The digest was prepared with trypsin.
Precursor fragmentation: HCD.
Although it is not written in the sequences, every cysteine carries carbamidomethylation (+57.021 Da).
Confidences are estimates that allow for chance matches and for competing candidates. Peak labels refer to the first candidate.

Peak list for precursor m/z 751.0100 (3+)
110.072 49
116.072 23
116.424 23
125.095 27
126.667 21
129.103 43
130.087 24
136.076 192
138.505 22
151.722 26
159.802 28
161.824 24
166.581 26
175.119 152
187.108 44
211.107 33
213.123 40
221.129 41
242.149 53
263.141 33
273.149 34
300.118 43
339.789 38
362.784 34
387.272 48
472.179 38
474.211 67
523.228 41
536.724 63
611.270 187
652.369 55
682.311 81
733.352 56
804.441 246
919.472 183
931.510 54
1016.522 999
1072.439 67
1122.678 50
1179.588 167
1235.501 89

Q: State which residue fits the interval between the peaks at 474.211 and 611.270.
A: Gap: 137.059 | Match: histidine (H) | Residue mass: 137.059

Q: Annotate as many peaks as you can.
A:
* 175.12 = y1
* 387.27 = y3
* 804.44 = y7
* 919.47 = y8
* 1016.52 = y9
* 1179.59 = y10
* 474.21 = b4
* 611.27 = b5
* 682.31 = b6
* 1072.44 = b9
* 536.72 = b9(2+)
* 1235.50 = b10
* 300.12 = int PDS
* 110.07 = immonium H
* 136.08 = immonium Y

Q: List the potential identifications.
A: DRMAHAM[+15.9949]NEYPDSCAVLVR 99%

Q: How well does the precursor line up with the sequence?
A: Theory gives m/z 751.0066; the error is then +4.5 ppm.

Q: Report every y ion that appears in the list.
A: y1, y3, y7, y8, y9 and y10.